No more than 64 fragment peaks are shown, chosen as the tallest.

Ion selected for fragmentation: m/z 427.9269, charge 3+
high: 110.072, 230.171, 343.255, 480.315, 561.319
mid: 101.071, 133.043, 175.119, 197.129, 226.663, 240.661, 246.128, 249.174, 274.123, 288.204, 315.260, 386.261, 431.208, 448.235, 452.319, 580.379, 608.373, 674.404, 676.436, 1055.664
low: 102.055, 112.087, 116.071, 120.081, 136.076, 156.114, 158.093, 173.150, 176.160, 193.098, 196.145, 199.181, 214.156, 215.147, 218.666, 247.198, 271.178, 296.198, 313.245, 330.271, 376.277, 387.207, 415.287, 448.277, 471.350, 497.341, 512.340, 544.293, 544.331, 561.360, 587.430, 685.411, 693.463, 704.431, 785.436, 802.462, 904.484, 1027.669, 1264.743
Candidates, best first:
* [TMT6plex]-LHQILC[Carbamidomethyl]LR | 99%
PTMs: a TMT 6/10/11-plex tag on the N-terminus and carbamidomethylation on C6
Elemental formula: C54[13C]4H101N16[15N]O13S
Precursor error: -0.1 ppm
Explained intensity: 72%
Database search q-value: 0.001
Source protein: Paired amphipathic helix protein Sin3a (SIN3A, Q96ST3)
Position in protein: 898-905
Species: Homo sapiens
Neutral mass: 1280.759 Da
Ion assignments: 175.12: y1 +R, 288.20: y2 +L, 448.24: y3 +C[Carbamidomethyl], 561.32: y4 +L, 674.40: y5 +I, 802.46: y6 +Q, 343.26: b1 +[TMT6plex]-L, 480.32: b2 +H, 240.66: b2 2+, 608.37: b3 +Q, 158.09: y1-NH3, 271.18: y2-NH3, 431.21: y3-NH3, 544.29: y4-NH3, 785.44: y6-NH3, 704.43: b4-NH3, 315.26: a1, 452.32: a2, 580.38: a3, 246.13: LC[Carbamidomethyl]-CO internal, 274.12: LC[Carbamidomethyl] internal, 387.21: ILC[Carbamidomethyl] internal, 101.07: Imm-Q, 110.07: Imm-H, 112.09: Imm-R-NH3, 133.04: Imm-C(cam), 230.17: intact tag

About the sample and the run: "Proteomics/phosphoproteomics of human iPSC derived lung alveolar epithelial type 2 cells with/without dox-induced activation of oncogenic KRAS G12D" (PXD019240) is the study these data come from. This sample is of Homo sapiens origin. enzyme=trypsin. The instrument in this experiment was Q Exactive HF-X. The peak lists were processed by MaxQuant, which moves fragments of known charge to their 1+ m/z.